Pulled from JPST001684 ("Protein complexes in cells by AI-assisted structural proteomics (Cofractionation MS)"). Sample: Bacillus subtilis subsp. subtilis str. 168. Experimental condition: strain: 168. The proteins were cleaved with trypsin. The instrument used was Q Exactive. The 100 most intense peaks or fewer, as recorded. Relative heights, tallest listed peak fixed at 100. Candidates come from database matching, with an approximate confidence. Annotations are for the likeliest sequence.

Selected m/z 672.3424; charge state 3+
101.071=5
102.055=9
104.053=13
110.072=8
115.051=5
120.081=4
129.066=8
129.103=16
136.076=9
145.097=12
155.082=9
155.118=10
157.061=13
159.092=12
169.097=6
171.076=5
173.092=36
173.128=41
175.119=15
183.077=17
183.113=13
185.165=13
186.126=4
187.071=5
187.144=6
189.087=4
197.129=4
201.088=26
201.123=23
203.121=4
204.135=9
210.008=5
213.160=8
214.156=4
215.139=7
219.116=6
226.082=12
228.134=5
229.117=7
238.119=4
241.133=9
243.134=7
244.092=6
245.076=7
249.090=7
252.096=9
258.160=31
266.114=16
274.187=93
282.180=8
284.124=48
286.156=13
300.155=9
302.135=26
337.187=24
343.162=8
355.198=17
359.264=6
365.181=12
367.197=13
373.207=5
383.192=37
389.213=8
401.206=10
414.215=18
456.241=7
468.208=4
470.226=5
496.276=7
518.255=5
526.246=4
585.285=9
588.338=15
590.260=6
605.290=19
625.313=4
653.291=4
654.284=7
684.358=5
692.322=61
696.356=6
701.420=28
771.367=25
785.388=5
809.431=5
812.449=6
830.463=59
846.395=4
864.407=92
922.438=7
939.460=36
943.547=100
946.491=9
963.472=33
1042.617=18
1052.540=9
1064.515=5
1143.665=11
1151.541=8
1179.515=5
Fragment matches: y2 at 274.187; y8 at 864.407; y6 at 692.322; b8 at 939.460; y9 at 963.472; a2 at 258.160; b6 at 771.367; y5 at 605.290; b3 at 414.215; y1 at 175.119; b2 at 286.156; W immonium at 159.092; E immonium at 102.055; b9 at 1052.540; y3 at 389.213; internal PAL at 282.180; b8-NH3 at 922.438; Q immonium at 101.071; y4 at 518.255; y8-H2O at 846.395
Interpretation: WVQIDEPALVTASSEDVR
Certainty: near certain
Modified residues: none
Formula: C88H139N23O31
Monoisotopic mass: 2014.0007 Da
Share of listed intensity explained: 34%
Bond coverage: 12 of 17
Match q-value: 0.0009
Order not shown by the fragments: W1-V2, I4-E6, P7-A8, T11-A12